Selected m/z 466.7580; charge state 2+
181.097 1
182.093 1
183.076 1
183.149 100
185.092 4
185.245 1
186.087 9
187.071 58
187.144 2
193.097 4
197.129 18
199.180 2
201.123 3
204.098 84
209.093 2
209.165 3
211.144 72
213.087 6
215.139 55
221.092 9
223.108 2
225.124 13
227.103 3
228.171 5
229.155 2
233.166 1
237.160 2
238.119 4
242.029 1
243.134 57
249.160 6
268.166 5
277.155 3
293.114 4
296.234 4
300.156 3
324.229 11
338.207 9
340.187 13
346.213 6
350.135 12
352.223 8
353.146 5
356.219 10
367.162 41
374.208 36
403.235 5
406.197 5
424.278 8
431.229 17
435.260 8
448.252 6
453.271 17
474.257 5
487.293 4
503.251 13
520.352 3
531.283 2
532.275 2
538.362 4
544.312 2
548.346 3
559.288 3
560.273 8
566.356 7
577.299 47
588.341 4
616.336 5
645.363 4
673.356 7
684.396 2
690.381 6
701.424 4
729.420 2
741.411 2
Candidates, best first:
  ELLPIYGQ (confidence 0.99)
PTMs: none
Molecular formula: C44H69N9O13
Intensity explained: 80%
Cleavages seen: 5 of 7
Source protein: Acetyl-CoA carboxylase (ACC1, Q00955)
Protein positions: 2081-2088
Precursor neutral mass: 931.501 Da
Cleavage: one end was not made by the enzyme
Order not shown by the fragments: E1-L2, G7-Q8
Fragment ions:
y2: 204.098
y3: 367.162
y5: 577.299
y6: 690.381
b2: 243.134
b3: 356.219
b4: 453.271
b5: 566.356
b6: 729.420
y2-H2O: 186.087
y2-NH3: 187.071
y3-NH3: 350.135
y5-NH3: 560.273
y6-NH3: 673.356
b2-H2O: 225.124
b3-H2O: 338.207
b4-H2O: 435.260
b5-H2O: 548.346
a2: 215.139
a5: 538.362
a6: 701.424
LP-CO internal: 183.149
YG-CO internal: 193.097
LP internal: 211.144
YG internal: 221.092
IY-CO internal: 249.160
IY internal: 277.155
LLP internal: 324.229
PIY internal: 374.208
PIYG internal: 431.229
LPIY internal: 487.293

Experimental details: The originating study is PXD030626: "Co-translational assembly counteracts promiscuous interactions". Material from Saccharomyces cerevisiae was analysed. Recorded for this sample: material: affinity pull-down eluate. The peptides come from proteins digested with trypsin. The peptides were measured on Orbitrap Fusion Lumos. The software merged each recognised isotope cluster into one peak at charge 1.